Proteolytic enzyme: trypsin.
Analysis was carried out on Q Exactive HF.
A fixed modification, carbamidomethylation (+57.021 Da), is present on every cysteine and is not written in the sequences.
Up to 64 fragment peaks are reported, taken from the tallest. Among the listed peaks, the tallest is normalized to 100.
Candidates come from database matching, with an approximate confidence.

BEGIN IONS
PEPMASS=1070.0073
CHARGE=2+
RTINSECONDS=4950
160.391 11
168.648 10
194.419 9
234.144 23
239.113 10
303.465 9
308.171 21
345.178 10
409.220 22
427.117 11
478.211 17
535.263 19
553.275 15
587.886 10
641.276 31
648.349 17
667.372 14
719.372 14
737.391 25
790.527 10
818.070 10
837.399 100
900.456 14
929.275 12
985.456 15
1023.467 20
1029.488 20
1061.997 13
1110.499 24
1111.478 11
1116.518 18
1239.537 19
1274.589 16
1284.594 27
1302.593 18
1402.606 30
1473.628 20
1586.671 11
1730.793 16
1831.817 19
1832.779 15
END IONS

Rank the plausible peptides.
LGHTGSIAYESWPVYDESK - 99%

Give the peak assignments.
234.144 [y2], 239.113 [HT internal], 308.171 [b3], 345.178 [y3-H2O], 409.220 [b4], 478.211 [y4], 535.263 [b6-H2O], 553.275 [b6], 641.276 [y5], 648.349 [b7-H2O], 719.372 [b8-H2O], 737.391 [b8], 837.399 [y7], 900.456 [b9], 1023.467 [y8], 1029.488 [b10], 1110.499 [y9], 1116.518 [b11], 1239.537 [y10], 1284.594 [b12-H2O], 1302.593 [b12], 1402.606 [y11], 1473.628 [y12], 1730.793 [y15], 1831.817 [y16]

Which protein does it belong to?
Leucine--tRNA ligase (leuS, A0ABM5M0D6), residues 720 to 738.

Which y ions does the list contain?
y2, y4, y5, y7, y8, y9, y10, y11, y12, y15 and y16.

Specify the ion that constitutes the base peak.
m/z 837.399 is due to y7, that is, the last 7 residues (PVYDESK), charge 1+.

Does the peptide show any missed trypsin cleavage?
There are none.